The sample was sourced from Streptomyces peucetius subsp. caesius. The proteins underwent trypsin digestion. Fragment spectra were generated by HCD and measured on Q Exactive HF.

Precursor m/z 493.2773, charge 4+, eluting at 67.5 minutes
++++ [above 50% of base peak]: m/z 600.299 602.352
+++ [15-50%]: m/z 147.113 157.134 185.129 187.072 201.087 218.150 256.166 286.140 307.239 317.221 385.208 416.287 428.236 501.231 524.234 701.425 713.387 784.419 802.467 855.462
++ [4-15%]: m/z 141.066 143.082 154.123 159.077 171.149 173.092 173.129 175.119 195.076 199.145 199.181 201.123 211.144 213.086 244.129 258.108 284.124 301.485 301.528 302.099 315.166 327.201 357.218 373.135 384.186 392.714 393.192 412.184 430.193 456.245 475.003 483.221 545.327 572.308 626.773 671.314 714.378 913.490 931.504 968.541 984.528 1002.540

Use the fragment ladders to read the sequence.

The uncharged mass of the precursor at m/z 493.2773 (4+) is 1969.080 Da.

With water plus a proton (19.018) as the starting point, the y ladder from the C-terminus reads:
y1 147.113: +128.095 = K
y2 218.150: +71.037 = A
y3 317.221: +99.071 = V
y4 416.287: +99.066 = V
y5 545.327: +129.040 = E
y6 602.352: +57.025 = G
y7 701.425: +99.073 = V
y8 802.467: +101.042 = T
y9 931.504: +129.037 = E
y10 1002.540: +71.036 = A
From: last y ion; to: whole peptide (MH+); difference: 967.55 = an unresolved gap

From a start of one proton (1.007), the b ions read from the N-terminal end:
b2 244.129: +243.122 = a gap that could be D + K, or R + S
b3 315.166: +71.037 = A
b4 430.193: +115.027 = D
b5 501.231: +71.038 = A
b6 600.299: +99.068 = V
b7 713.387: +113.088 = L/I
b8 784.419: +71.032 = A
b9 855.462: +71.043 = A
b10 968.541: +113.079 = L/I

These singly charged ions give only part of the sequence: <243.122>ADAVLAALAETVGEVVAK. Any L could be I.

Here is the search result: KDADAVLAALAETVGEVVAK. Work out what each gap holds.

243.122: KD, 243.122 by calculation
The whole peptide comes to 1969.073 Da, against 1969.080 measured.

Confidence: 0.99
Peak labels: [(143.082, "int(AA)"), (147.113, "y1"), (157.134, "int(LA-CO)"), (159.077, "int(DA-CO)"), (171.149, "int(VV-CO)"), (173.092, "int(AE-CO)"), (185.129, "int(LA)"), (187.072, "int(DA)"), (199.145, "int(VV)"), (201.087, "int(AE)"), (201.123, "y2-NH3"), (218.150, "y2"), (244.129, "b2"), (256.166, "int(LAA)"), (258.108, "int(ADA)"), (286.140, "int(DAV)"), (302.099, "int(DAD)"), (315.166, "b3"), (317.221, "y3"), (327.201, "int(AALA)"), (373.135, "int(DADA)"), (385.208, "int(ALAE)"), (392.714, "b8²⁺"), (412.184, "b4-H2O"), (416.287, "y4"), (428.236, "b9²⁺"), (430.193, "b4"), (483.221, "b5-H2O"), (501.231, "b5"), (545.327, "y5"), (572.308, "a6"), (600.299, "b6"), (602.352, "y6"), (701.425, "y7"), (713.387, "b7"), (784.419, "b8"), (802.467, "y8"), (855.462, "b9"), (913.490, "y9-H2O"), (931.504, "y9"), (968.541, "b10"), (984.528, "y10-H2O"), (1002.540, "y10")]